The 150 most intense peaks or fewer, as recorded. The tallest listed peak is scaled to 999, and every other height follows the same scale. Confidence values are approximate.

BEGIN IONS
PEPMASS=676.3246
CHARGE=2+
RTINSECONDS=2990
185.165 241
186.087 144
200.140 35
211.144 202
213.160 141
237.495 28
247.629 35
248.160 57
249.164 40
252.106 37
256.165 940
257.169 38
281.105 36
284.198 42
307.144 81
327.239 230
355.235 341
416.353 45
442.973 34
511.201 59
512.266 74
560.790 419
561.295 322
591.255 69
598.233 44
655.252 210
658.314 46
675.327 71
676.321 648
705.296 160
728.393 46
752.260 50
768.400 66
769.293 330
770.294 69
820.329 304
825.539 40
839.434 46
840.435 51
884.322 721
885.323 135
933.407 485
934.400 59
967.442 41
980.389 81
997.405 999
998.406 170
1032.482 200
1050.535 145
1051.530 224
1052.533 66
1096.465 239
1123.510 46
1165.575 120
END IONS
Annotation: y2 +C[Carbamidomethyl]K = 307.144, y4 +GM[Oxidation] = 511.201, y5 +S = 598.233, y6 +G = 655.252, y7 +N = 769.293, y8 +D = 884.322, y9 +I = 997.405, y10 +V = 1096.465, b3 +AAL = 256.165, b4 +V = 355.235, y6-64 = 591.255, y7-64 = 705.296, y7-17 = 752.260, y8-64 = 820.329, y9-64 = 933.407, y9-17 = 980.389, y10-64 = 1032.482, a4 = 327.239, precursor^2 = 676.321, internal LV-28 = 185.165, internal LV = 213.160, internal ALV = 284.198, b3 13C = 257.169, y7 13C = 770.294, y8 13C = 885.323, y9 13C = 998.406
Peptide candidates: {"AALVIDNGSGM[Oxidation]C[Carbamidomethyl]K": "confident"}
PTMs: oxidation on M11 and carbamidomethylation on C12 | Mass error: +5.5 ppm | Intensity explained: 73% | Protein's organism: Homo sapiens | Precursor neutral mass: 1350.635 Da

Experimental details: Source organism: Homo sapiens. The sample: run type: fraction series; material: cell lysate tryptic digest; method: 2D SCX-RP UHPLC-MS/MS, long gradients; fraction: SCX 10 mM salt step. Fragmentation: HCD.